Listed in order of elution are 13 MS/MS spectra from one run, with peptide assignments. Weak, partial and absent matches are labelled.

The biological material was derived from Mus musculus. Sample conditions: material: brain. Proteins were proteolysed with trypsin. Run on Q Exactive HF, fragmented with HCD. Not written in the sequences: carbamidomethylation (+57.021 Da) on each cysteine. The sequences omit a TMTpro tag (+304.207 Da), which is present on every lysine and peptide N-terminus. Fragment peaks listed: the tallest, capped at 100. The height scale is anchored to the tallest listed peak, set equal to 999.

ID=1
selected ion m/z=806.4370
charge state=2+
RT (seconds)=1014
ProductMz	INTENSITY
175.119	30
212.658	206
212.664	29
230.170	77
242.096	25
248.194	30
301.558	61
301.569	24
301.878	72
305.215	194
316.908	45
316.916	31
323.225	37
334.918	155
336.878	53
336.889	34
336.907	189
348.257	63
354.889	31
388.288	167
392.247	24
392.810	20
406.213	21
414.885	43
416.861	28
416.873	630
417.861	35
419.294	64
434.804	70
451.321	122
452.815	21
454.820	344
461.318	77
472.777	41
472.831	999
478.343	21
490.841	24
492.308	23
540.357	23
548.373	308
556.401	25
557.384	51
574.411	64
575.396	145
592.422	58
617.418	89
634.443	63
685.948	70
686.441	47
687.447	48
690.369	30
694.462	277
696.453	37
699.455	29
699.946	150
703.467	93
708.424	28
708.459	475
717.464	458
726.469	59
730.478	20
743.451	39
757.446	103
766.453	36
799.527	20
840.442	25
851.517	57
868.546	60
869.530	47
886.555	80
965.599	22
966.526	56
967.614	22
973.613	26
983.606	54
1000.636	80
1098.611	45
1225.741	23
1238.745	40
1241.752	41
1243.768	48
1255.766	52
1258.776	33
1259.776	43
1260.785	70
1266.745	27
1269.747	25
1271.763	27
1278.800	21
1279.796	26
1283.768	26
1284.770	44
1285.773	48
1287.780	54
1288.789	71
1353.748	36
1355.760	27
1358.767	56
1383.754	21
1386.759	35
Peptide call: RRS(+79.97)LS(+79.97)PK [highly likely, 90%]
PTMs: phosphorylation on S3 and phosphorylation on S5; Order not shown by the fragments: S3-S5
Fragment ions: 451.321: y1; 548.373: y2; 461.318: b1; 617.418: b2; 730.478: y4-H3PO4; 406.213: y4-NH3++; 686.441: b3-H3PO4; 799.527: b4-H3PO4; 966.526: b5-H3PO4; 757.446: p-H3PO4++; 305.215: tag ion

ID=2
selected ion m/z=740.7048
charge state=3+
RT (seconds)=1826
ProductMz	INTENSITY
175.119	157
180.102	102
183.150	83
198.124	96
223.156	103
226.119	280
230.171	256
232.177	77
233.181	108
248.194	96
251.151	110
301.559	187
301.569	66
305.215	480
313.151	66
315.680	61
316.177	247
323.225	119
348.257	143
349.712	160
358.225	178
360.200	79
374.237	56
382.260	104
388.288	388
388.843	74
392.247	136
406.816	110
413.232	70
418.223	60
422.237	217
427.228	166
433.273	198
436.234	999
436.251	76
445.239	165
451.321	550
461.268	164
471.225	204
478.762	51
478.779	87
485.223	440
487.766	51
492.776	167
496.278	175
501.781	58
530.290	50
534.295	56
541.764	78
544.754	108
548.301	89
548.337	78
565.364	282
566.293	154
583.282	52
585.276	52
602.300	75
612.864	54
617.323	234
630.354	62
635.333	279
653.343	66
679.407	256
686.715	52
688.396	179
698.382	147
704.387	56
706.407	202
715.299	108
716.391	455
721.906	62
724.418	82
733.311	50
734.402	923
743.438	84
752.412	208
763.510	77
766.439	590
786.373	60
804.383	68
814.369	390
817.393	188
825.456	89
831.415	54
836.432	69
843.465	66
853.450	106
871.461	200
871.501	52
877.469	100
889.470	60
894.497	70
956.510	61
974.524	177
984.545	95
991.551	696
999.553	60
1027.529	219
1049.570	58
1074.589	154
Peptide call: SS(+79.97)SSVHLM(+15.99)PQSNNK [more likely than not, 65%]; alternatively SSS(+79.97)SVHLM(+15.99)PQSNNK [less likely, 20%]; alternatively S(+79.97)SSSVHLM(+15.99)PQSNNK [less likely, 15%]
Fragment ions for the leading candidate: 451.321: y1; 565.364: y2; 679.407: y3; 766.439: y4; 894.497: y5; 991.551: y6; 496.278: y6++; 392.247: b1; 733.311: b4; 485.223: b6++; 541.764: b7++; 548.337: y2-NH3; 877.469: y5-NH3; 974.524: y6-NH3; 487.766: y6-NH3++; 1074.589: y7-CH4SO; 461.268: b2-H3PO4; 548.301: b3-H3PO4; 635.333: b4-H3PO4; 715.299: b4-H2O; 734.402: b5-H3PO4; 814.369: b5-H2O; 871.461: b6-H3PO4; 436.234: b6-H3PO4++; 984.545: b7-H3PO4; 492.776: b7-H3PO4++; 566.293: b8-H3PO4++; 198.124: internal PQ-CO; 223.156: internal HL-CO; 226.119: internal PQ; 251.151: internal HL; 313.151: internal PQS; 305.215: tag ion

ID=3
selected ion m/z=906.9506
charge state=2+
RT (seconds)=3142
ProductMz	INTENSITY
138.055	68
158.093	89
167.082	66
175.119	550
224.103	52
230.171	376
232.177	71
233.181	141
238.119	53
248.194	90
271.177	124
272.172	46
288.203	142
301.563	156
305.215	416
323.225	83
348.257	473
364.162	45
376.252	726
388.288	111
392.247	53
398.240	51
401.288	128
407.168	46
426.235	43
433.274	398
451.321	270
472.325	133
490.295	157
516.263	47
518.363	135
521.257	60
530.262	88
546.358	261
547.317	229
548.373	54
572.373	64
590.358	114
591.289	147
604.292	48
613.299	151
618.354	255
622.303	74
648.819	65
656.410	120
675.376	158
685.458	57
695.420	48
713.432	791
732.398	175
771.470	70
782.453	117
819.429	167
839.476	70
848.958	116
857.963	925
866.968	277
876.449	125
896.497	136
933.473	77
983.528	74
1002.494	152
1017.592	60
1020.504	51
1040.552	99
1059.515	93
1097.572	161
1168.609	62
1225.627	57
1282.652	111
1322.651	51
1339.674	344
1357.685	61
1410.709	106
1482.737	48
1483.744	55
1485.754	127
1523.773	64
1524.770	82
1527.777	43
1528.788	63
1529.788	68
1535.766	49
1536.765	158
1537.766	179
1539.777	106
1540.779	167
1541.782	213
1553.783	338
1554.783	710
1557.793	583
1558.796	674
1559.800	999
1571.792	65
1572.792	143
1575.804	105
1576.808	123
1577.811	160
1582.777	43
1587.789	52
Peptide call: AGGGAGGSGGS(+79.97)GPSAILR [highly likely, 95%]
PTMs: phosphorylation on S11; Order not shown by the fragments: P13-S14
Fragment ions: 175.119: y1; 288.203: y2; 401.288: y3; 472.325: y4; 656.410: y6; 713.432: y7; 376.252: b1; 433.274: b2; 490.295: b3; 547.317: b4; 618.354: b5; 675.376: b6; 732.398: b7; 819.429: b8; 876.449: b9; 933.473: b10; 158.093: y1-NH3; 271.177: y2-NH3; 695.420: y7-H2O; 782.453: y8-H3PO4; 839.476: y9-H3PO4; 896.497: y10-H3PO4; 983.528: y11-H3PO4; 1040.552: y12-H3PO4; 1097.572: y13-H3PO4; 1168.609: y14-H3PO4; 1225.627: y15-H3PO4; 1282.652: y16-H3PO4; 1339.674: y17-H3PO4; 1002.494: b11-H3PO4; 1059.515: b12-H3PO4; 348.257: a1; 590.358: a5; 857.963: p-H3PO4++; 305.215: tag ion

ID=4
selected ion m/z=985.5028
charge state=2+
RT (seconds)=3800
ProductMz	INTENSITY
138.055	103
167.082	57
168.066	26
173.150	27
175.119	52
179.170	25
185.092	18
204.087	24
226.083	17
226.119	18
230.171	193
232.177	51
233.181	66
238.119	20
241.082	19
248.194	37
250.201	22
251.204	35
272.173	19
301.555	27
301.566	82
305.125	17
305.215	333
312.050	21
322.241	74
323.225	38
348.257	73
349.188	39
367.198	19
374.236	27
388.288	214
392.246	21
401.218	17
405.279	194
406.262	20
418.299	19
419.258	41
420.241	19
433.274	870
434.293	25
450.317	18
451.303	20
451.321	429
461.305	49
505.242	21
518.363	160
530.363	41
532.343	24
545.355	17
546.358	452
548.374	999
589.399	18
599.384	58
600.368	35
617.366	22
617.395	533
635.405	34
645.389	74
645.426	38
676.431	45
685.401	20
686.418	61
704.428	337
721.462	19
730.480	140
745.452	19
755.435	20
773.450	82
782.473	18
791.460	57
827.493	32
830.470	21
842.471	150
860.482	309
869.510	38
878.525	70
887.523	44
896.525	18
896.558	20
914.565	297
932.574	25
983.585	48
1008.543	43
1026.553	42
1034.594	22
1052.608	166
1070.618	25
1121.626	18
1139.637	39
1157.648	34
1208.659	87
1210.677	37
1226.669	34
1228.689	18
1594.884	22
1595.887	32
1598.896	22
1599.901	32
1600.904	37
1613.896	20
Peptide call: QIASSS(+79.97)PSLS(+79.97)PK [highly likely, 95%]
PTMs: phosphorylation on S6 and phosphorylation on S10; Order not shown by the fragments: S6-S10
Fragment ions: 451.321: y1; 548.374: y2; 433.274: b1; 546.358: b2; 617.395: b3; 704.428: b4; 791.460: b5; 434.293: y1-NH3; 530.363: y2-H2O; 730.480: y4-H3PO4; 914.565: y6-H3PO4; 599.384: b3-H2O; 600.368: b3-NH3; 686.418: b4-H2O; 773.450: b5-H2O; 860.482: b6-H3PO4; 1157.648: b9-H3PO4; 405.279: a1; 518.363: a2; 589.399: a3; 676.431: a4; 167.082: internal PS-H2O; 185.092: internal PS; 305.215: tag ion

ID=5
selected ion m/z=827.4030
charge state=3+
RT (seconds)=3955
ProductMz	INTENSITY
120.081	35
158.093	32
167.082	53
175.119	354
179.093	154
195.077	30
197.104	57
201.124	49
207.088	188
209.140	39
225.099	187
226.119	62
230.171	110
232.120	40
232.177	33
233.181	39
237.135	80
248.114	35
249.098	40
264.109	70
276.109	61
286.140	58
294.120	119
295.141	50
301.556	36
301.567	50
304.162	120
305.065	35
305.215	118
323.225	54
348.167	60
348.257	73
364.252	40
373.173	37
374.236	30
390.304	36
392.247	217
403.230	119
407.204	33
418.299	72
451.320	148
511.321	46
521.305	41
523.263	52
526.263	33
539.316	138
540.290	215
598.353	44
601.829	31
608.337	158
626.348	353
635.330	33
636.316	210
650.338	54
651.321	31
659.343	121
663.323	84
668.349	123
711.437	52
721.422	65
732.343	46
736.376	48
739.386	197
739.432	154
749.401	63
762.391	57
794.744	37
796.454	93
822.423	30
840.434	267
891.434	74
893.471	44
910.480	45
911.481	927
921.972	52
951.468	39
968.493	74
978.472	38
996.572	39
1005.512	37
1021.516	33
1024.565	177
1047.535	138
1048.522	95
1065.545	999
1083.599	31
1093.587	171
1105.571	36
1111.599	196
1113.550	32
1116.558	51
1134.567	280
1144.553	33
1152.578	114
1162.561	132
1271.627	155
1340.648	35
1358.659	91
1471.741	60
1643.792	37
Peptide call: SFSLGDLSHS(+79.97)PQTAQHVER [almost certain, 99%]
PTMs: phosphorylation on S10; Order not shown by the fragments: H9-S10
Fragment ions: 175.119: y1; 304.162: y2; 403.230: y3; 540.290: y4; 668.349: y5; 739.386: y6; 840.434: y7; 968.493: y8; 1065.545: y9; 392.247: b1; 539.316: b2; 626.348: b3; 739.432: b4; 796.454: b5; 911.481: b6; 1024.565: b7; 1111.599: b8; 158.093: y1-NH3; 523.263: y4-NH3; 650.338: y5-H2O; 651.321: y5-NH3; 822.423: y7-H2O; 951.468: y8-NH3; 1047.535: y9-H2O; 1048.522: y9-NH3; 1134.567: y10-H3PO4; 1271.627: y11-H3PO4; 636.316: y11-H3PO4++; 1358.659: y12-H3PO4; 1471.741: y13-H3PO4; 736.376: y13-H3PO4++; 1643.792: y15-H3PO4; 521.305: b2-H2O; 608.337: b3-H2O; 721.422: b4-H2O; 893.471: b6-H2O; 1093.587: b8-H2O; 659.343: b10-H3PO4++; 921.972: b15-H3PO4++; 364.252: a1; 511.321: a2; 598.353: a3; 711.437: a4; 996.572: a7; 1083.599: a8; 794.744: p-H3PO4+++; 197.104: internal SH-CO; 201.124: internal SL; 207.088: internal SH-H2O; 209.140: internal HV-CO; 225.099: internal SH; 226.119: internal PQ; 237.135: internal HV; 286.140: internal LGD; 305.065: internal HS(+79.97); 373.173: internal SLGD; 526.263: internal PQTAQ; 663.323: internal PQTAQH; 120.081: Imm-F; 305.215: tag ion

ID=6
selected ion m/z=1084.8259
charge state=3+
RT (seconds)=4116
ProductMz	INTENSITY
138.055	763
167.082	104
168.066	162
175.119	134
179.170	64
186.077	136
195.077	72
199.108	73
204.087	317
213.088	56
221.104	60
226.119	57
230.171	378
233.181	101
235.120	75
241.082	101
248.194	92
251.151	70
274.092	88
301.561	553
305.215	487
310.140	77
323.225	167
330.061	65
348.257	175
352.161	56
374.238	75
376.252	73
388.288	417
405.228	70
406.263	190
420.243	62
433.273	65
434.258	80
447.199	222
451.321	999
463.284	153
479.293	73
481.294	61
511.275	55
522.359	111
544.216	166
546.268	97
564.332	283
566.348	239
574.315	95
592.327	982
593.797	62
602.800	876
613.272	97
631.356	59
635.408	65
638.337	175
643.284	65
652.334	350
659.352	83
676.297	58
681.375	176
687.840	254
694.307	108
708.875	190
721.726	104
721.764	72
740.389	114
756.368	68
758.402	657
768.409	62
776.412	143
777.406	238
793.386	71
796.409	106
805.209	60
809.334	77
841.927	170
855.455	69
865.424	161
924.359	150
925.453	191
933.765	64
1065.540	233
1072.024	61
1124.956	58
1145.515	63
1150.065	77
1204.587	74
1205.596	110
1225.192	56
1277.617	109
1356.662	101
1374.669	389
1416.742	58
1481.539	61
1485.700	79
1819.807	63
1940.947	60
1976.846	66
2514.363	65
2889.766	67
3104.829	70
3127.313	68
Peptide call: TGEPS(+79.97)PPHDVLHEPPDTVS(+79.97)DDDK [highly likely, 90%]; alternatively TGEPS(+79.97)PPHDVLHEPPDT(+79.97)VSDDDK [less likely, 5%]
PTMs: phosphorylation on S5 and phosphorylation on S19; Order not shown by the fragments: P4-S19
Fragment ions for the leading candidate: 451.321: y1; 566.348: y2; 681.375: y3; 796.409: y4; 406.263: b1; 463.284: b2; 592.327: b3; 865.424: y5-H3PO4; 1065.540: y7-H3PO4; 1145.515: y7-H2O; 1277.617: y9-H3PO4; 1374.669: y10-H3PO4; 687.840: y10-H3PO4++; 1150.065: y18-H3PO4++; 574.315: b3-H2O; 758.402: b5-H3PO4; 855.455: b6-H3PO4; 1204.587: b9-H3PO4; 602.800: b9-H3PO4++; 652.334: b10-H3PO4++; 1416.742: b11-H3PO4; 708.875: b11-H3PO4++; 777.406: b12-H3PO4++; 841.927: b13-H3PO4++; 564.332: a3; 213.088: internal PD; 235.120: internal PH; 251.151: internal LH; 310.140: internal PPD; 352.161: internal HDV; 447.199: internal PPHD; 546.268: internal PPHDV; 659.352: internal PPHDVL; 305.215: tag ion

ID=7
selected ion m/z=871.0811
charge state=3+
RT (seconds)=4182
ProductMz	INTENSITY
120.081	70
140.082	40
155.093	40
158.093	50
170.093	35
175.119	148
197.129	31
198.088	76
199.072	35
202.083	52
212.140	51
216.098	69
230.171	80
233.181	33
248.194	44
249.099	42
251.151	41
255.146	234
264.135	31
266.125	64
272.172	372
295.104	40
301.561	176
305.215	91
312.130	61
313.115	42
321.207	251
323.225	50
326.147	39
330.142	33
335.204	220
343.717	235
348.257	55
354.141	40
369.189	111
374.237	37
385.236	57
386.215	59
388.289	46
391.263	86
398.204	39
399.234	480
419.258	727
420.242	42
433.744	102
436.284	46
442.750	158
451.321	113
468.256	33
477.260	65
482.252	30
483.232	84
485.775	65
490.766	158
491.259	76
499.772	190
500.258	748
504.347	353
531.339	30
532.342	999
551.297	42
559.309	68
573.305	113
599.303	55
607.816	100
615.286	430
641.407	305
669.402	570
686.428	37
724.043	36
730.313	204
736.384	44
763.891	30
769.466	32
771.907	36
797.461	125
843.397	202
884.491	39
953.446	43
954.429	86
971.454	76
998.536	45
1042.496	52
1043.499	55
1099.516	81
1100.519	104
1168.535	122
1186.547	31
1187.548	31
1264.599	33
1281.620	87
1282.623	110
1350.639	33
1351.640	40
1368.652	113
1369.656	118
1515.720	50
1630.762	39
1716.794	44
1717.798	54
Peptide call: NLHQSNFS(+79.97)LSGAQIDDNNPR [more likely than not, 80%]; alternatively NLHQSNFSLS(+79.97)GAQIDDNNPR [less likely, 20%]
Fragment ions for the leading candidate: 175.119: y1; 272.172: y2; 386.215: y3; 500.258: y4; 615.286: y5; 730.313: y6; 843.397: y7; 971.454: y8; 1042.496: y9; 1099.516: y10; 1186.547: y11; 419.258: b1; 532.342: b2; 669.402: b3; 335.204: b3++; 797.461: b4; 399.234: b4++; 884.491: b5; 442.750: b5++; 998.536: b6; 499.772: b6++; 573.305: b7++; 158.093: y1-NH3; 255.146: y2-NH3; 369.189: y3-NH3; 483.232: y4-NH3; 953.446: y8-H2O; 954.429: y8-NH3; 1168.535: y11-H2O; 1281.620: y12-H2O; 1368.652: y13-H3PO4; 1515.720: y14-H3PO4; 1716.794: y16-H3PO4; 433.744: b5-H2O++; 490.766: b6-H2O++; 491.259: b6-NH3++; 607.816: b8-H3PO4++; 736.384: b11-H3PO4++; 771.907: b12-H3PO4++; 391.263: a1; 504.347: a2; 641.407: a3; 769.466: a4; 198.088: internal QS-H2O; 202.083: internal SN; 216.098: internal QS; 251.151: internal LH; 266.125: internal HQ; 312.130: internal QSN-H2O; 326.147: internal NNP; 330.142: internal QSN; 120.081: Imm-F; 305.215: tag ion; 1043.499: y9 isotope; 1100.519: y10 isotope; 1187.548: y11 isotope; 1282.623: y12-H2O isotope; 1369.656: y13-H3PO4 isotope; 1717.798: y16-H3PO4 isotope

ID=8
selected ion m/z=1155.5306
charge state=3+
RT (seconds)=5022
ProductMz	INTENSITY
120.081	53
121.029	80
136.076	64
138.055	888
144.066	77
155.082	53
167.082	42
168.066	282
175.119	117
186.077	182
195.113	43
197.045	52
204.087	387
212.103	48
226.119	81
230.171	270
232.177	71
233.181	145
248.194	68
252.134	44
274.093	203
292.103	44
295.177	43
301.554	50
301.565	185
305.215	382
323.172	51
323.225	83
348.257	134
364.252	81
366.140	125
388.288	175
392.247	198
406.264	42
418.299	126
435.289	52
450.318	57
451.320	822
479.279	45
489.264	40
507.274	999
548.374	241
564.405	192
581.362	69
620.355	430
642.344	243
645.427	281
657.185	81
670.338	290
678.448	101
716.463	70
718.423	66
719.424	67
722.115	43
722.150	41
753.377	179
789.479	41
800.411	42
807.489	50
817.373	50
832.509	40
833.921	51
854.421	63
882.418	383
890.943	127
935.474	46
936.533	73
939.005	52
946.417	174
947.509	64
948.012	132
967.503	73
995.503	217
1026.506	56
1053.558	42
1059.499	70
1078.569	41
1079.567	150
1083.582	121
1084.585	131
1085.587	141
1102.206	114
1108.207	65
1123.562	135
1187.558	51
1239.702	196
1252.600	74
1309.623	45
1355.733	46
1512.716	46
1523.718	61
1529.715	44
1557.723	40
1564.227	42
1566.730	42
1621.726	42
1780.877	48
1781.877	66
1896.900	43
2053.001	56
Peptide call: SDYM(+15.99)EIQEGVNNS(+79.97)NEDFREENLK [almost certain, 99%]
PTMs: oxidation on M4 and phosphorylation on S13; Order not shown by the fragments: E8-D16, F17-R18
Fragment ions: 451.320: y1; 564.405: y2; 678.448: y3; 807.489: y4; 936.533: y5; 1239.702: y7; 620.355: y7++; 392.247: b1; 507.274: b2; 670.338: b3; 817.373: b4; 946.417: b5; 1059.499: b6; 1187.558: b7; 789.479: y4-H2O; 833.921: y11-H3PO4++; 1780.877: y12-H3PO4; 890.943: y12-H3PO4++; 489.264: b2-H2O; 753.377: b4-CH4SO; 882.418: b5-CH4SO; 995.503: b6-CH4SO; 1123.562: b7-CH4SO; 1252.600: b8-CH4SO; 1309.623: b9-CH4SO; 364.252: a1; 479.279: a2; 642.344: a3; 120.081: Imm-F; 136.076: Imm-Y; 305.215: tag ion; 1781.877: y12-H3PO4 isotope

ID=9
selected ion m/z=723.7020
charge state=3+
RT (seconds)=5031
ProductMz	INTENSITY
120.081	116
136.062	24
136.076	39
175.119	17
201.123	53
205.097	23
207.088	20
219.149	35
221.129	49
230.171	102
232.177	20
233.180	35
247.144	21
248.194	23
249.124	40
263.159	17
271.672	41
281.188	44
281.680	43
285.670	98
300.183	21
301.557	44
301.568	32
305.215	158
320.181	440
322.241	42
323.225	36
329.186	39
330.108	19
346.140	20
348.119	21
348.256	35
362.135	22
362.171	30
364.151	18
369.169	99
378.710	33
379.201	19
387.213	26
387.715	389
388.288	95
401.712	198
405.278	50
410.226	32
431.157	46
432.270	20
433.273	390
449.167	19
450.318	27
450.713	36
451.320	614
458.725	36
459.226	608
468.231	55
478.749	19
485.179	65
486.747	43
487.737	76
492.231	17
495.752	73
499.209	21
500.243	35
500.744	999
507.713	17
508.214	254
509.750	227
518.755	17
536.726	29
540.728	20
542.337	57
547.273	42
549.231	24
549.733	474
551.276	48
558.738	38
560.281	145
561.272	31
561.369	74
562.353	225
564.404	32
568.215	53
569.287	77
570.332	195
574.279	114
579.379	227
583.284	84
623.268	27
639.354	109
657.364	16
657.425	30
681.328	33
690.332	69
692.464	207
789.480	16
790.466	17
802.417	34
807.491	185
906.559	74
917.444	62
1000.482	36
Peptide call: QHS(+79.97)YDTFVDLQK [almost certain, 99%]
PTMs: phosphorylation on S3; Order not shown by the fragments: Y4-D5
Fragment ions: 451.320: y1; 579.379: y2; 692.464: y3; 807.491: y4; 906.559: y5; 433.273: b1; 570.332: b2; 285.670: b2++; 369.169: b3++; 508.214: b5++; 558.738: b6++; 561.369: y2-H2O; 562.353: y2-NH3; 281.680: y2-NH3++; 789.480: y4-H2O; 790.466: y4-NH3; 639.354: b3-H3PO4; 320.181: b3-H3PO4++; 802.417: b4-H3PO4; 401.712: b4-H3PO4++; 917.444: b5-H3PO4; 459.226: b5-H3PO4++; 499.209: b5-H2O++; 509.750: b6-H3PO4++; 549.733: b6-H2O++; 583.284: b7-H3PO4++; 623.268: b7-H2O++; 690.332: b9-H3PO4++; 405.278: a1; 542.337: a2; 219.149: internal FV-CO; 221.129: internal TF-CO; 247.144: internal FV; 249.124: internal TF; 346.140: internal DTF-H2O; 362.171: internal FVD; 364.151: internal DTF; 120.081: Imm-F; 136.076: Imm-Y; 305.215: tag ion

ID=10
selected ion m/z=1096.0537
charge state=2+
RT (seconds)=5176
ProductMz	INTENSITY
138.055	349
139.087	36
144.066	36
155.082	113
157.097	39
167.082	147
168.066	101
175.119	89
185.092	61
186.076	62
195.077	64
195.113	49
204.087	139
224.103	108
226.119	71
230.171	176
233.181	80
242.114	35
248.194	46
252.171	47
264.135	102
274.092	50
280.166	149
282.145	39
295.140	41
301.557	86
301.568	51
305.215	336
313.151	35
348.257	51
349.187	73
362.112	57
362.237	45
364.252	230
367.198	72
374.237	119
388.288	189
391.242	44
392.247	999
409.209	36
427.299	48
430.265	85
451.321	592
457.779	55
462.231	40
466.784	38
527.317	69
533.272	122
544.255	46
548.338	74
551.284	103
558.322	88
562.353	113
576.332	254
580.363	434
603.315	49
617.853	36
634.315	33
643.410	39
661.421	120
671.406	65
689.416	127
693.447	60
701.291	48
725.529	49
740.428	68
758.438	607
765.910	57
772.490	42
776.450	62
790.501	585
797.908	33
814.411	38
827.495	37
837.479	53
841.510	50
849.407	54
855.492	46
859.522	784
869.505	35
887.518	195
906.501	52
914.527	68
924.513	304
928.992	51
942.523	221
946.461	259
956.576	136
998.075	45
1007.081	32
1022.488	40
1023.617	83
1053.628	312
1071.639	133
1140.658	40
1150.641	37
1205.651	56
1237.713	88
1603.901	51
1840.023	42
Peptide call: SPSLS(+79.97)PSPPS(+79.97)PIEK [almost certain, 98%]
PTMs: phosphorylation on S5 and phosphorylation on S10; Order not shown by the fragments: P2-S3, S5-S10
Fragment ions: 451.321: y1; 580.363: y2; 693.447: y3; 790.501: y4; 392.247: b1; 576.332: b3; 689.416: b4; 562.353: y2-H2O; 772.490: y4-H2O; 859.522: y5-H3PO4; 956.576: y6-H3PO4; 1053.628: y7-H3PO4; 527.317: y7-H3PO4++; 1140.658: y8-H3PO4; 1237.713: y9-H3PO4; 558.322: b3-H2O; 671.406: b4-H2O; 758.438: b5-H3PO4; 855.492: b6-H3PO4; 942.523: b7-H3PO4; 1022.488: b7-H2O; 364.252: a1; 548.338: a3; 661.421: a4; 157.097: internal PS-CO; 167.082: internal PS-H2O; 185.092: internal PS; 195.113: internal PP; 264.135: internal PSP-H2O; 282.145: internal PSP; 362.112: internal PPS(+79.97); 701.291: internal PPS(+79.97)PIE; 305.215: tag ion

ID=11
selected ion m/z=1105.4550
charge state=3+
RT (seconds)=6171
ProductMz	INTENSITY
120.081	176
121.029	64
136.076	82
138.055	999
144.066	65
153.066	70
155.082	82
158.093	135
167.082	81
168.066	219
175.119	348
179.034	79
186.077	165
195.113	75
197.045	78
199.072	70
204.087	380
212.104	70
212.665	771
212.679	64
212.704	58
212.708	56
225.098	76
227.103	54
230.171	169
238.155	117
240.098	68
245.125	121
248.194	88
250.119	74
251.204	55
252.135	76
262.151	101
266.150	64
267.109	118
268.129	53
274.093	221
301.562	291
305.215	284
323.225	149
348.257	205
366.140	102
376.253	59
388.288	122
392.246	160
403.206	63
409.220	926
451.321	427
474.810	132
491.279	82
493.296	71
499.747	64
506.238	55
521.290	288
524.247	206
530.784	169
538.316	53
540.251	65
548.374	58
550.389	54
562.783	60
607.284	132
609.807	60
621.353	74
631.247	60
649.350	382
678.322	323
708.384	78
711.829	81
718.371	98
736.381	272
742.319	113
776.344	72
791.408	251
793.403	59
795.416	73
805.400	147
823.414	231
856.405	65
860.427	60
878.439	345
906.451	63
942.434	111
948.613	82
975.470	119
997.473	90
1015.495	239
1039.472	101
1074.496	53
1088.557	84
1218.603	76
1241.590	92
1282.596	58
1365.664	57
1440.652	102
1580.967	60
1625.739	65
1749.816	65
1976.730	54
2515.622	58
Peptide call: SEQSSMS(+79.97)IEFGQES(+79.97)PEHSFAMDFSR [about even, 60%]; alternatively SEQSSMS(+79.97)IEFGQESPEHS(+79.97)FAMDFSR [less likely, 10%]; alternatively SEQSSMSIEFGQES(+79.97)PEHS(+79.97)FAMDFSR [less likely, 5%]; alternatively SEQSS(+79.97)MSIEFGQES(+79.97)PEHSFAMDFSR [less likely, 5%]; alternatively none of these [less likely, 20%]
Fragment ions for the leading candidate: 175.119: y1; 262.151: y2; 409.220: y3; 524.247: y4; 392.246: b1; 521.290: b2; 649.350: b3; 736.381: b4; 823.414: b5; 158.093: y1-NH3; 245.125: y2-NH3; 506.238: y4-H2O; 718.371: b4-H2O; 805.400: b5-H2O; 493.296: a2; 621.353: a3; 708.384: a4; 795.416: a5; 120.081: Imm-F; 305.215: tag ion

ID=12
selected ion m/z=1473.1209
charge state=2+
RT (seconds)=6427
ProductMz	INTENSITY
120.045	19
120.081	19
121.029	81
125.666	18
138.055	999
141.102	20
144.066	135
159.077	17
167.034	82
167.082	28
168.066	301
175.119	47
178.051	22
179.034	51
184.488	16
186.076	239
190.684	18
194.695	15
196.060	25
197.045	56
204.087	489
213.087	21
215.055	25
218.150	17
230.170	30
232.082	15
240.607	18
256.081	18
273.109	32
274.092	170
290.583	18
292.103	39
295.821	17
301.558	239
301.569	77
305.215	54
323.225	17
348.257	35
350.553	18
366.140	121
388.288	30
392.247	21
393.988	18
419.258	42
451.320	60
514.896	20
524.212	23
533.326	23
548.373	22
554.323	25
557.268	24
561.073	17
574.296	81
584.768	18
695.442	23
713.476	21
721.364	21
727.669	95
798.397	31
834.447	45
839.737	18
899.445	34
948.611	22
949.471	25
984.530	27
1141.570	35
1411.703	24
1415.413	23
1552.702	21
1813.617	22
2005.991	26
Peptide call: NYSETIEVDDS(+79.97)DEDDIFPTNSR [highly likely, 90%]
PTMs: phosphorylation on S11; Order not shown by the fragments: Y2-E4, I6-E7, V8-D14, P18-S21
Fragment ions: 175.119: y1; 574.296: y5; 721.364: y6; 834.447: y7; 949.471: y8; 419.258: b1; 798.397: b4; 899.445: b5; 1141.570: b7; 557.268: y5-NH3; 554.323: a2; 120.081: Imm-F; 305.215: tag ion

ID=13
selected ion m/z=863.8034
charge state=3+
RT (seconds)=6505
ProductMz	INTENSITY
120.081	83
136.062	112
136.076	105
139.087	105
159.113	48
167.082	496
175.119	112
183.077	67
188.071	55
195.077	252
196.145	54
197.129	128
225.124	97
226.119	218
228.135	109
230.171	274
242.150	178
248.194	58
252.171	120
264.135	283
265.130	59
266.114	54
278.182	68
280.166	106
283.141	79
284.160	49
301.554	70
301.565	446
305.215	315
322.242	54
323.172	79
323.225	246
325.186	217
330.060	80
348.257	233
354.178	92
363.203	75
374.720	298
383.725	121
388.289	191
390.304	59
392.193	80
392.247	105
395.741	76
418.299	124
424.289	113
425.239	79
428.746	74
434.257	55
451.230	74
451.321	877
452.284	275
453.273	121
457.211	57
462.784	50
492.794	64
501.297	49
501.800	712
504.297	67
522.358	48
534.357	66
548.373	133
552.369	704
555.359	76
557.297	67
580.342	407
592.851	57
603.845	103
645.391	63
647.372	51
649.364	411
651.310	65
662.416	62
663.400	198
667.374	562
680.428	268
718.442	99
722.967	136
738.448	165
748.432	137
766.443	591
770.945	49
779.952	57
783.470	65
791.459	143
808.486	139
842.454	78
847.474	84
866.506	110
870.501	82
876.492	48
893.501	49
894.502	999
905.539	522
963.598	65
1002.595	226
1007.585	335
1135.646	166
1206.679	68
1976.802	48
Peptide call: FQSVQIQATLS(+79.97)PPQQTK [highly likely, 90%]; alternatively FQSVQIQAT(+79.97)LSPPQQTK [less likely, 10%]
PTMs: phosphorylation on S11; Order not shown by the fragments: T9-S11
Fragment ions for the leading candidate: 451.321: y1; 552.369: y2; 680.428: y3; 808.486: y4; 905.539: y5; 453.273: y5++; 1002.595: y6; 501.800: y6++; 452.284: b1; 580.342: b2; 667.374: b3; 766.443: b4; 894.502: b5; 1007.585: b6; 1135.646: b7; 1206.679: b8; 534.357: y2-H2O; 662.416: y3-H2O; 663.400: y3-NH3; 791.459: y4-NH3; 395.741: y4-H2O++; 492.794: y6-H2O++; 592.851: y8-H3PO4++; 649.364: b3-H2O; 748.432: b4-H2O; 876.492: b5-H2O; 424.289: a1; 738.448: a4; 866.506: a5; 226.119: internal PQ; 228.135: internal VQ; 242.150: internal QI; 323.172: internal PPQ; 354.178: internal PQQ; 451.230: internal PPQQ; 120.081: Imm-F; 305.215: tag ion